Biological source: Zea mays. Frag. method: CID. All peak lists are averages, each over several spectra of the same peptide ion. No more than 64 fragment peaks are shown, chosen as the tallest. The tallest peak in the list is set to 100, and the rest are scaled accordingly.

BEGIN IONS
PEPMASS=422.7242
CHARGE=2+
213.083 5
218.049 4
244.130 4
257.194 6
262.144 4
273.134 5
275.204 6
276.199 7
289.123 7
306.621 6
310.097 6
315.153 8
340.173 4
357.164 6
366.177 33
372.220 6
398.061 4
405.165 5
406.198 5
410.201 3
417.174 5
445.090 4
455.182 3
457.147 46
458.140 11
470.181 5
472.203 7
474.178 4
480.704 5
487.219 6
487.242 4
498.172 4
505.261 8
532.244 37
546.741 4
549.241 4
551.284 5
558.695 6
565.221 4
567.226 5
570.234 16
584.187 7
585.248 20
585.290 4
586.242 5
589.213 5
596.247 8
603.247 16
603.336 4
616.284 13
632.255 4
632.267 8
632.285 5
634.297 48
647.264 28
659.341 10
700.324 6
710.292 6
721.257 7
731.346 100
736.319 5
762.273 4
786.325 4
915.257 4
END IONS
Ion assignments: 275.204 = y2; 505.261 = y4; 634.297 = y5; 731.346 = y6; 366.177 = y6^2; 570.234 = b5; 257.194 = y2-18; 372.220 = y3-18; 487.242 = y4-18; 244.130 = y4-18^2; 616.284 = y5-18; 457.147 = internal-PEDD; 585.248 = internal-PEDDK; 586.242 = internal-PEDDK 13C
Leading candidate: LPEDDKK
Match probability: 98%
Mods: none; Matched intensity: 49%; Residues the ladder does not order: none